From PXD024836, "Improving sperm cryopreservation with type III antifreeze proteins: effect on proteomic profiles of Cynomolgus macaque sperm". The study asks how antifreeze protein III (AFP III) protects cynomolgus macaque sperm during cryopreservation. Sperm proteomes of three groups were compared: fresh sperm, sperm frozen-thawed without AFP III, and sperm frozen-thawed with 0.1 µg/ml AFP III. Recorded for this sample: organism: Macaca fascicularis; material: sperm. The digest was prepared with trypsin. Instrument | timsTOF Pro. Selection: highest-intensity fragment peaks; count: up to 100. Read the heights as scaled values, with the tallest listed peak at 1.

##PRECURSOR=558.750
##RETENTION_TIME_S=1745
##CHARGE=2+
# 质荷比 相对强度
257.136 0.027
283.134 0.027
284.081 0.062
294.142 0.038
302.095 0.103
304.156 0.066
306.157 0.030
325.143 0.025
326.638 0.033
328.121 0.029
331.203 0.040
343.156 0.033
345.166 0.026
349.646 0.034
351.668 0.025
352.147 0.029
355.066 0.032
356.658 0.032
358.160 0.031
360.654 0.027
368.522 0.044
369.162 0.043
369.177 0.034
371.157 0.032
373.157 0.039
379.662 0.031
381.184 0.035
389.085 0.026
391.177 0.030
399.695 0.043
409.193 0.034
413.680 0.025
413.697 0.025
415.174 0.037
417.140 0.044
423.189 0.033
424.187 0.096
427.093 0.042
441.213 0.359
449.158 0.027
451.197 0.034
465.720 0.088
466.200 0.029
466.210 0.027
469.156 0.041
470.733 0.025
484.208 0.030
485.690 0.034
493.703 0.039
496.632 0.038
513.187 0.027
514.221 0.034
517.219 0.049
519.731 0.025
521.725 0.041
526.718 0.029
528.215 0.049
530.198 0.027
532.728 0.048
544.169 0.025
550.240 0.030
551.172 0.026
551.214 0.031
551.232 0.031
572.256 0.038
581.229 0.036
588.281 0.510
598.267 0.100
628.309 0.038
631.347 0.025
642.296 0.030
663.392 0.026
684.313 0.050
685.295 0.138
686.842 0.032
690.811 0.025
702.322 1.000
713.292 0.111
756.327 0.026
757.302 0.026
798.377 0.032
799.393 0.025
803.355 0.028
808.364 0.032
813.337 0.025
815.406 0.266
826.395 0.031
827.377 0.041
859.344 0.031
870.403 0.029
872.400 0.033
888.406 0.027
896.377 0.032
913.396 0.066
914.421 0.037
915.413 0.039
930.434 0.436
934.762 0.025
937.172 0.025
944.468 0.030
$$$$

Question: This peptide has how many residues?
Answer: It contains 9 residues.

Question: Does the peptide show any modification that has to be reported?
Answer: Nope.

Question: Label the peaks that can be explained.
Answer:
- 304.156: y2 +ER
- 441.213: y3 +H
- 588.281: y4 +F
- 702.322: y5 +N
- 351.668: y5^2
- 815.406: y6 +L
- 930.434: y7 +D
- 465.720: y7^2
- 302.095: b3 +GED
- 415.174: b4 +L
- 813.337: b7 +NFH
- 424.187: y3-17
- 684.313: y5-18
- 685.295: y5-17
- 343.156: y5-17^2
- 798.377: y6-17
- 399.695: y6-17^2
- 913.396: y7-17
- 521.725: y8-17^2
- 284.081: b3-18
- 550.240: precursor-17^2
- 528.215: NFHE internal

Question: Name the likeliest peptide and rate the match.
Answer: {"GEDLNFHER": "confident, 99%"}

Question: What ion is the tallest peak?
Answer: The peak at m/z 702.322 is the ion y5, which here means the last 5 residues (NFHER), charge 1+.

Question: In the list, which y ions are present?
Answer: y2, y3, y4, y5, y6 and y7.

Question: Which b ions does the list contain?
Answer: b3, b4 and b7.